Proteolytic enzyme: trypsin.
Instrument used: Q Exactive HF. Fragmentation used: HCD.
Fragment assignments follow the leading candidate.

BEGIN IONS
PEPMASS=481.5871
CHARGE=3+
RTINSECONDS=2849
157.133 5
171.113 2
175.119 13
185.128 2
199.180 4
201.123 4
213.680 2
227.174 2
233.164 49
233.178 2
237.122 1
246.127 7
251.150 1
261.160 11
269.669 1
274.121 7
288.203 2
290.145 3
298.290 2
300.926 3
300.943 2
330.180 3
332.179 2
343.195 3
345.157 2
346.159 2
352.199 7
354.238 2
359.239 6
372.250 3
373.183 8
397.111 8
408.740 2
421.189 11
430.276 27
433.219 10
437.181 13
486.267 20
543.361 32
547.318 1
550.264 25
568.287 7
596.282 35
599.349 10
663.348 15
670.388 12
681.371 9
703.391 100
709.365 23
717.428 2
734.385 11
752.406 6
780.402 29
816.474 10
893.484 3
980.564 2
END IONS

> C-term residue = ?
Arginine [R].

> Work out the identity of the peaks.
175.12 is y1 +R | 290.15 is y2 +D | 437.18 is y3 +M[+15.9949] | 550.26 is y4 +L | 663.35 is y5 +I | 332.18 is y5++ | 734.39 is y6 +A | 433.22 is b3 +REF | 596.28 is b4 +Y | 709.37 is b5 +L | 780.40 is b6 +A | 893.48 is b7 +I | 373.18 is y3-CH4SO | 486.27 is y4-CH4SO | 599.35 is y5-CH4SO | 670.39 is y6-CH4SO | 568.29 is a4 | 681.37 is a5 | 752.41 is a6

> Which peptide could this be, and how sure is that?
REFYLAILM[+15.9949]DR (99%)

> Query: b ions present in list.
b3, b4, b5, b6 and b7.

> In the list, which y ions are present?
y1, y2, y3, y4, y5 and y6.

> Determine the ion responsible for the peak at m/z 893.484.
The peak at m/z 893.484 is b7: the first 7 residues (REFYLAI), charge 1+.

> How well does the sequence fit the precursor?
Calculated m/z: 481.5869; error: +0.5 ppm.